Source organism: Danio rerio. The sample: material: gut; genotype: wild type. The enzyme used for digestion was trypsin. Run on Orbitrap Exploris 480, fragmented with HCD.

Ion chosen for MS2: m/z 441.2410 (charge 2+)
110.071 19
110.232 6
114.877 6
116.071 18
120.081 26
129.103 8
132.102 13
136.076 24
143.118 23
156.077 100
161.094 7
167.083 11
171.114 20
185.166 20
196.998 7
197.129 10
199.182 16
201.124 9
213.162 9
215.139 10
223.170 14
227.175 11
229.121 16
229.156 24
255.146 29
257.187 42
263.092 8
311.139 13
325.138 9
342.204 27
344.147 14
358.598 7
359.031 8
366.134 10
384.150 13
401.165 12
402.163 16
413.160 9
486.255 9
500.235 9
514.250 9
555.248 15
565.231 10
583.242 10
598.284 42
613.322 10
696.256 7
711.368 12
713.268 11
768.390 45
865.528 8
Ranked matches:
1) LGIDDLVH | 0.99
Bonds covered: 6 of 7
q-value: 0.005
From protein: ATP-dependent RNA helicase DHX15 (dhx15, E7F3I8)
Neutral mass: 880.467 Da
Peptide ends: one end was not made by the enzyme
Order not fixed by the main ion series: none
What each peak is: {"110.071": "immonium H", "143.118": "a2", "156.077": "y1", "171.114": "b2", "255.146": "y2", "344.147": "internal IDD", "401.165": "internal GIDD", "486.255": "a5", "514.250": "b5", "598.284": "y5", "711.368": "y6", "768.390": "y7"}